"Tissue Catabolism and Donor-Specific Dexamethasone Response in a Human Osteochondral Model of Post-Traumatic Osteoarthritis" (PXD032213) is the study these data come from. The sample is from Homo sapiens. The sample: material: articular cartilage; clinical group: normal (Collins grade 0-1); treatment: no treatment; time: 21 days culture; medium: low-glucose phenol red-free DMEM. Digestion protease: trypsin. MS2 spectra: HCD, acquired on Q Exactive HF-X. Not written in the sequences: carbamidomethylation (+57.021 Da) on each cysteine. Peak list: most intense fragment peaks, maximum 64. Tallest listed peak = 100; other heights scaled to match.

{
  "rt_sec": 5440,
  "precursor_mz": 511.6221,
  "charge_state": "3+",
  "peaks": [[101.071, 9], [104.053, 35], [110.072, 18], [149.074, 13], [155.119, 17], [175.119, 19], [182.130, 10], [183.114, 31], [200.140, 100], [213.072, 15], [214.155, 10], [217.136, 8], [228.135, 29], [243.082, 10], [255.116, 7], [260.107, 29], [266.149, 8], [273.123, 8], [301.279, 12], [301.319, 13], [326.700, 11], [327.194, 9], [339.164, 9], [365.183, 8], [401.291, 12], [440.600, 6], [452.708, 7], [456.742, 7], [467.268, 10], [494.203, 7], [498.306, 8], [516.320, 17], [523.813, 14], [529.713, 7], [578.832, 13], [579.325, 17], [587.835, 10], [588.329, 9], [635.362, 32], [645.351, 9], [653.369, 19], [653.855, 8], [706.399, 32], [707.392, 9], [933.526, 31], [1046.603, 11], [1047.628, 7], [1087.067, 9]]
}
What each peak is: 175.119: y1 | 401.291: y3 | 498.306: y4 | 635.362: y5 | 706.399: y6 | 933.526: y8 | 467.268: y8++ | 1046.603: y9 | 523.813: y9++ | 587.835: y10++ | 653.369: y11++ | 228.135: b2 | 579.325: y10-NH3++ | 200.140: a2 | 260.107: internal MQ | 101.071: Q immonium | 104.053: M immonium | 110.072: H immonium
Proposed peptide: NLMQLNLAHN[Ammonia-loss]ILR - moderate, 75%
Neutral mass: 1531.844 Da